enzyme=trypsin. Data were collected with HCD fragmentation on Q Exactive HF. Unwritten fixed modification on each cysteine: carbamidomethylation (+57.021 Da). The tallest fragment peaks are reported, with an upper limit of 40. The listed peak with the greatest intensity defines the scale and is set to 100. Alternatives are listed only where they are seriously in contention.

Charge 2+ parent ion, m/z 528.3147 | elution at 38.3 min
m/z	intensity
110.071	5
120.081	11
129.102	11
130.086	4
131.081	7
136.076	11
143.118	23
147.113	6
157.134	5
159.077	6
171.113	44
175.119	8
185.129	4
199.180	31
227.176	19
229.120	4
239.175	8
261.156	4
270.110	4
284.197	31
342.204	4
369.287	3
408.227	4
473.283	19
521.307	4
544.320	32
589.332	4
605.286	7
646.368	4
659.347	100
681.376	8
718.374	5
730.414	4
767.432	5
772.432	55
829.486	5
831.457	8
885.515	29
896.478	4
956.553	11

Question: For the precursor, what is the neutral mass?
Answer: 1054.615 Da, which is the difference m/z − 1.00728 multiplied by 2.

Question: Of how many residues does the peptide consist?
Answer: Length: 11 residues.

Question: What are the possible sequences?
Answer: VALIDAGGLAR [0.99]

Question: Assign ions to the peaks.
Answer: {"659.347": "y7", "772.432": "y8", "171.113": "b2", "544.320": "y6", "284.197": "b3", "199.180": "internal LI-CO", "885.515": "y9", "143.118": "a2", "473.283": "y5", "227.176": "internal LI", "956.553": "y10", "175.119": "y1", "157.134": "internal AL-CO", "185.129": "internal AL", "342.204": "internal LID", "229.120": "internal ID"}